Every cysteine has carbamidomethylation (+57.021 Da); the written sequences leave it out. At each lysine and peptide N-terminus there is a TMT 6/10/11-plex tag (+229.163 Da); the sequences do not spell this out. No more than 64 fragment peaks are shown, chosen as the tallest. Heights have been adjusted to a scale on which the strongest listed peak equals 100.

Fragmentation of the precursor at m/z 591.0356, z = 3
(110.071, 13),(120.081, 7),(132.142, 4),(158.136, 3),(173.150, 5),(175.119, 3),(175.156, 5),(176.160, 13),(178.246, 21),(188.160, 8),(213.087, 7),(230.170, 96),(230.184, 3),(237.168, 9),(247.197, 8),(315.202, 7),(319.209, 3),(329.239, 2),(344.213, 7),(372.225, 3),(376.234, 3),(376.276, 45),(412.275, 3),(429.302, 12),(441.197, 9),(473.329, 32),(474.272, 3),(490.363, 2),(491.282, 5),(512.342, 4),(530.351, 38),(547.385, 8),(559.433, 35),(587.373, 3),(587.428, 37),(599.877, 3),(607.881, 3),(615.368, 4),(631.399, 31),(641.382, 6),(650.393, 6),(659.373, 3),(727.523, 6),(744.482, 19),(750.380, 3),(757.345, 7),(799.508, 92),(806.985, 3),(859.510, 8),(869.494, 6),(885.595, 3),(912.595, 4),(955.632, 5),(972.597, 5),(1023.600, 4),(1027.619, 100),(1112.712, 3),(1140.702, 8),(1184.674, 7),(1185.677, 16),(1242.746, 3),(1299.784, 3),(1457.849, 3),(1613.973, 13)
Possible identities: {"KPDIDITGPK": 0.99}
Modified residues: only the fixed ones
Elemental formula: C72[13C]12H142N15[15N]3O22
Calculated mass: 1770.0860 Da
Precursor mass error: -0.6 ppm
Matched intensity: 71%
Cleavages seen: 8 of 9
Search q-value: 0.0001
Protein's organism: Homo sapiens
Measured neutral mass: 1770.085 Da
Order taken from the database: P2-D3
Fragment annotation:
213.087 → int PD
230.170 → whole tag
237.168 → y2 2+
376.276 → y1
441.197 → int PDID
473.329 → y2
512.342 → y3-H2O
530.351 → y3
559.433 → a1
587.428 → b1
631.399 → y4
641.382 → b8-NH3 2+
744.482 → y5
799.508 → b3
859.510 → y6
912.595 → b4
972.597 → y7
1027.619 → b5
1112.712 → a6
1140.702 → b6
1184.674 → y9

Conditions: Species of origin: Homo sapiens. The study measures time-resolved protein secretion of the hepatocyte cell lines HepG2 and HepaRG after acute-phase stimulation with IL1b or IL6, using short serum-free collection windows over several days. It also tests ADAM and matrix metalloprotease inhibitors, such as TAPI-0, for their effect on cell surface shedding. Samples were multiplexed with TMT labels. Experimental condition: material: secretome (cell culture supernatant). Proteins were cut into peptides with trypsin. Measurements were performed with Q Exactive as the instrument.